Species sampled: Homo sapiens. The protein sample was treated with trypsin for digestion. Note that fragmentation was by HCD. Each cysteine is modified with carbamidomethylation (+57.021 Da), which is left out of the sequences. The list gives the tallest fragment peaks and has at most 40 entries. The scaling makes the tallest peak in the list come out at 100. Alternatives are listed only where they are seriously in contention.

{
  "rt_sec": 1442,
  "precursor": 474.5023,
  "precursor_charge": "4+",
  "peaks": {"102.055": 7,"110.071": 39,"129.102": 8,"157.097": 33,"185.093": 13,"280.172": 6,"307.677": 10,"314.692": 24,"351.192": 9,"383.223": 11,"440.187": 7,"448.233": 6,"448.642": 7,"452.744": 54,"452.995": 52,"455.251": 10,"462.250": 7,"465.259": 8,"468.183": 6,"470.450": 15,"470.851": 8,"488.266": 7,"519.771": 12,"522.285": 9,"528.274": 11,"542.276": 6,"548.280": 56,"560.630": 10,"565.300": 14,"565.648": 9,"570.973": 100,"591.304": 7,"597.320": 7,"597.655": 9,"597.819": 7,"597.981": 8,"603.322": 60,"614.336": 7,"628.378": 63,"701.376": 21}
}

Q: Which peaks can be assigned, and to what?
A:
- 628.378: y5
- 314.692: y5(2+)
- 383.223: y6(2+) +H
- 455.251: y8(2+) +GS
- 519.771: y9(2+) +E
- 548.280: y10(2+) +G
- 597.819: y11(2+) +V
- 570.973: y15(3+)
- 603.322: y16(3+) +P
- 452.744: y16(4+)
- 185.093: b2 +SP
- 488.266: b4 +FR
- 701.376: b6 +VN
- 351.192: b6(2+)
- 129.102: y1-18
- 157.097: a2
- 102.055: E immonium
- 110.071: H immonium
- 452.995: y16(4+)+i

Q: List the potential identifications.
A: {"SPFRVNVGEGSHPERVK": 0.99}